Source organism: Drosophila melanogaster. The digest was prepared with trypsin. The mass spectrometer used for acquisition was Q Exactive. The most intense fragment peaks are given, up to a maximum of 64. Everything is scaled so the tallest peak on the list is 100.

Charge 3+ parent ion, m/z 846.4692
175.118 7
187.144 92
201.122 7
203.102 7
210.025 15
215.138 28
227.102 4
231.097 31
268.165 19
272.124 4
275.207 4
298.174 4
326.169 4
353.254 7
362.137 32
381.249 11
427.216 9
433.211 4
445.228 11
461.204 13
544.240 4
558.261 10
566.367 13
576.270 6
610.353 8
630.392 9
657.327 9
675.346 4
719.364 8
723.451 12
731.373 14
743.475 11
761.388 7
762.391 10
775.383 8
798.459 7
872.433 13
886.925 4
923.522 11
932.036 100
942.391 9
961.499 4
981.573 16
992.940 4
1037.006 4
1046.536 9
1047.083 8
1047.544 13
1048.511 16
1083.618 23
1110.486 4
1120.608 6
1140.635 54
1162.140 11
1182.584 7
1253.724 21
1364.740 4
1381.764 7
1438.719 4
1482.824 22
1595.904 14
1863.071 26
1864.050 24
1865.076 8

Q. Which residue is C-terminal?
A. That is lysine (K).

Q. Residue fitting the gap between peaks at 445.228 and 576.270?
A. Peak-to-peak difference 131.042; matches methionine (M), residue mass 131.040.

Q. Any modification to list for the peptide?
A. The answer is no.

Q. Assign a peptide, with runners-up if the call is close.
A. TITEMVPGILTQLGPQDINQLKK (confidence 99%)

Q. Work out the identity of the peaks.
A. 187.144: a2, 203.102: int TE-CO, 215.138: b2, 231.097: int TE, 268.165: int PGI, 275.207: y2, 298.174: b3-H2O, 362.137: int TEM, 381.249: int PGIL, 427.216: b4-H2O, 445.228: b4, 461.204: int TEMV, 558.261: b5-H2O, 576.270: b5, 610.353: int PGILTQ, 630.392: y5, 657.327: b6-H2O, 675.346: b6, 743.475: y6, 798.459: y14++, 923.522: y17-NH3++, 932.036: y17++, 981.573: y18++, 1047.083: y19++, 1083.618: y9, 1140.635: y10, 1162.140: y21++, 1253.724: y11, 1364.740: y12-NH3, 1381.764: y12, 1482.824: y13, 1595.904: y14, 1863.071: y17